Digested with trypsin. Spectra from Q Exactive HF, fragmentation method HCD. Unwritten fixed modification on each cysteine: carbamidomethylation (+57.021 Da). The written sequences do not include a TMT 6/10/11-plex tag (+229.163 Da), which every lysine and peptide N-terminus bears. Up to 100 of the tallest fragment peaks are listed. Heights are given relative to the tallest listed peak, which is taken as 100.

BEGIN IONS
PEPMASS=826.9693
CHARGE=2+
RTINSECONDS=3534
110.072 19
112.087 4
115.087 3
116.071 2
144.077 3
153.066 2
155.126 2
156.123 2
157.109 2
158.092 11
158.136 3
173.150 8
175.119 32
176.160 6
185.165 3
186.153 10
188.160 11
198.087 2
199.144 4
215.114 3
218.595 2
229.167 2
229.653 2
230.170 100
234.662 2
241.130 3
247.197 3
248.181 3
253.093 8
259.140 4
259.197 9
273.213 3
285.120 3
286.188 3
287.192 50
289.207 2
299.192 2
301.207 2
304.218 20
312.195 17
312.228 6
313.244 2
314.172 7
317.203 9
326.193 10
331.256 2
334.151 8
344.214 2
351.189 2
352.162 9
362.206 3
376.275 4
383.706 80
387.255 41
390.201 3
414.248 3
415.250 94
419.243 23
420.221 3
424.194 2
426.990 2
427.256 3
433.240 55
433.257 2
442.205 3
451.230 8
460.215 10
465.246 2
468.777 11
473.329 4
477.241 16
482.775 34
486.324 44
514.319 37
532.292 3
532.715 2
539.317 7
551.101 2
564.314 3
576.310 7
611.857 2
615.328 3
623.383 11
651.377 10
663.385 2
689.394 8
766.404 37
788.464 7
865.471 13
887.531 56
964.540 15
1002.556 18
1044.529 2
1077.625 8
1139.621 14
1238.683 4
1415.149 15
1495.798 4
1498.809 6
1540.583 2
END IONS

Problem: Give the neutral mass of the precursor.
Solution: First m/z − 1.00728, then × 2: 1651.924 Da.

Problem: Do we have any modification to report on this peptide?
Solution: The answer is no.

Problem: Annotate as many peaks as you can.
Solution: 175.119 -> y1 +R | 420.221 -> y4 +GST | 477.241 -> y5 +G | 576.310 -> y6 +V | 689.394 -> y7 +L | 788.464 -> y8 +V | 887.531 -> y9 +V | 1002.556 -> y10 +D | 1139.621 -> y11 +H | 1238.683 -> y12 +V | 287.192 -> b1 +G | 415.250 -> b2 +Q | 514.319 -> b3 +V | 651.377 -> b4 +H | 766.404 -> b5 +D | 865.471 -> b6 +V | 964.540 -> b7 +V | 482.775 -> b7++ | 1077.625 -> b8 +L | 539.317 -> b8++ | 157.109 -> y1-H2O | 158.092 -> y1-NH3 | 259.140 -> y2-NH3 | 460.215 -> y5-NH3 | 259.197 -> a1 | 387.255 -> a2 | 486.324 -> a3 | 623.383 -> a4 | 199.144 -> internal VV | 253.093 -> internal HD | 312.228 -> internal VVL | 314.172 -> internal DVV | 352.162 -> internal VHD | 427.256 -> internal DVVL | 451.230 -> internal VHDV | 110.072 -> H immonium | 112.087 -> R-NH3 immonium | 230.170 -> tag ion

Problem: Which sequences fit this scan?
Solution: GQVHDVVLVGGSTR
Chance of being right: 99%